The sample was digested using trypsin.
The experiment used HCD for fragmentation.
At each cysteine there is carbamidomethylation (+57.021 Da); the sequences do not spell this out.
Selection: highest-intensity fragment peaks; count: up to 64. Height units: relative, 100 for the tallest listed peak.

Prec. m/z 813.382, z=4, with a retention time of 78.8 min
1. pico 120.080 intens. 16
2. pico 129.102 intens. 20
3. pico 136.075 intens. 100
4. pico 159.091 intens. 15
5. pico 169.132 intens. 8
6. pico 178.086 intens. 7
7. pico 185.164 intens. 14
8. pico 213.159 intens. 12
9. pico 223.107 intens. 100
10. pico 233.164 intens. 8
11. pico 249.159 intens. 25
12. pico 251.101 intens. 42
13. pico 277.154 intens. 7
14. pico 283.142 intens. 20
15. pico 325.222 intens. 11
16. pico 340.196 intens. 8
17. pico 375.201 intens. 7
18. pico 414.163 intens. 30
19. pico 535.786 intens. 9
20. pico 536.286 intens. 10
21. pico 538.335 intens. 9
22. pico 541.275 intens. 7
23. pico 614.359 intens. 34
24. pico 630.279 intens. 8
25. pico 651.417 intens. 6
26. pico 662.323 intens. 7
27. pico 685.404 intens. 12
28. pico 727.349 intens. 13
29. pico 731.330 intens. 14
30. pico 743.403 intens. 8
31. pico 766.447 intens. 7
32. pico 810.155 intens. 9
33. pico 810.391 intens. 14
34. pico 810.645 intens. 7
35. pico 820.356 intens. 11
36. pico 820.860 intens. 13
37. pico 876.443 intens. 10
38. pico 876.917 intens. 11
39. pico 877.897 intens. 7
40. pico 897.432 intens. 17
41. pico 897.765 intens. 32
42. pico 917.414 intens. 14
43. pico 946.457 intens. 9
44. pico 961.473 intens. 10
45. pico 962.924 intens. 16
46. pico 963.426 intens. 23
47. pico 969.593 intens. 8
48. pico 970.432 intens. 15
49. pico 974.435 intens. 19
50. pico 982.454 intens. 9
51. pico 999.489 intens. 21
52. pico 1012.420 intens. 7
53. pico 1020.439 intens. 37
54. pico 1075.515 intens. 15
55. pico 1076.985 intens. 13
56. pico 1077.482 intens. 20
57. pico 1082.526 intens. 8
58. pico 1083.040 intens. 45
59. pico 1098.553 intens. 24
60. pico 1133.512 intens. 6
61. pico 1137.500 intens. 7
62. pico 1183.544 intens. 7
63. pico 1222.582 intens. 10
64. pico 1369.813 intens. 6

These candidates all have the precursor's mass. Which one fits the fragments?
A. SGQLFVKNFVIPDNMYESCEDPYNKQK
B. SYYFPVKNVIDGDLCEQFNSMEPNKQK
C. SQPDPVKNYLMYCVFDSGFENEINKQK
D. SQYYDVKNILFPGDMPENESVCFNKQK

Which one? B, SYYFPVKNVIDGDLCEQFNSMEPNKQK. Looking at matched b and y ions, we get 0 for A, 16 for B, 0 for C and 0 for D.

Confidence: confident
What each peak is: y5 at 614.359; y6 +E at 743.403; y8 +SM at 961.473; y9 +N at 1075.515; y10 +F at 1222.582; y13^2 +CEQ at 820.356; y16^2 +GDL at 962.924; y17^2 +D at 1020.439; y18^2 +I at 1076.985; y20^2 +NV at 1183.544; y23^3 +PVK at 897.432; y24^3 +F at 946.457; b2 +SY at 251.101; b3 +Y at 414.163; b8 at 999.489; b9 +V at 1098.553; y1-18 at 129.102; b8-17 at 982.454; b9-17^2 at 541.275; b15-17^2 at 877.897; a2 at 223.107; VI-28 internal at 185.164; VI internal at 213.159; PVK internal at 325.222; PNK internal at 340.196; PVKNV internal at 538.335; PVKNVI internal at 651.417; imm. F at 120.080; imm. Y at 136.075; y13^2 M+1 at 820.860; y23^3 M+1 at 897.765; y16^2 M+1 at 963.426; y18^2 M+1 at 1077.482